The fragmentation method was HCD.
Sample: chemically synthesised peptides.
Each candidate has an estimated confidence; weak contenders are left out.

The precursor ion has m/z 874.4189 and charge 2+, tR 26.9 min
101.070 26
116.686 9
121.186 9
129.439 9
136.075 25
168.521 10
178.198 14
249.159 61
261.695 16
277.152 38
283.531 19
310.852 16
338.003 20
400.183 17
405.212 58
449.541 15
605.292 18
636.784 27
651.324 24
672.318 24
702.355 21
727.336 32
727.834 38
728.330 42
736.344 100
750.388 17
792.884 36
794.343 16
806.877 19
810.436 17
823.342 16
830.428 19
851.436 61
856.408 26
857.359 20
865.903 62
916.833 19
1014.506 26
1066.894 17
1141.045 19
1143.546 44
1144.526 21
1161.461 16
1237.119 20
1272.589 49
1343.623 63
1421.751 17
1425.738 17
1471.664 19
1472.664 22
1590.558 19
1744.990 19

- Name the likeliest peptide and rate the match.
  YLQAEEYSIRSC(+57.02)TK (0.99)

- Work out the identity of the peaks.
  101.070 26 immonium Q
116.686 9 ?
121.186 9 ?
129.439 9 ?
136.075 25 immonium Y
168.521 10 ?
178.198 14 ?
249.159 61 a(2)
261.695 16 ?
277.152 38 b(2)
283.531 19 ?
310.852 16 ?
338.003 20 ?
400.183 17 ?
405.212 58 b(3)
449.541 15 ?
605.292 18 b(5)
636.784 27 ?
651.324 24 y(5)
672.318 24 y(11)^2+
702.355 21 ?
727.336 32 y(12)-H2O^2+
727.834 38 y(12)-NH3^2+
728.330 42 y(12)-NH3^2+ isotope
736.344 100 y(12)^2+
750.388 17 ?
792.884 36 y(13)^2+
794.343 16 ?
806.877 19 ?
810.436 17 ?
823.342 16 ?
830.428 19 ?
851.436 61 y(7)
856.408 26 ?
857.359 20 ?
865.903 62 prec-NH3^2+
916.833 19 ?
1014.506 26 y(8)
1066.894 17 ?
1141.045 19 ?
1143.546 44 y(9)
1144.526 21 ?
1161.461 16 ?
1237.119 20 ?
1272.589 49 y(10)
1343.623 63 y(11)
1421.751 17 ?
1425.738 17 ?
1471.664 19 y(12)
1472.664 22 y(12) isotope
1590.558 19 ?
1744.990 19 ?

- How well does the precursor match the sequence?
  By calculation the m/z is 874.4196, which means an error of -0.8 ppm.

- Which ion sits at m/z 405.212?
  It is b(3) at m/z 405.212: the first 3 residues (YLQ), charge 1+.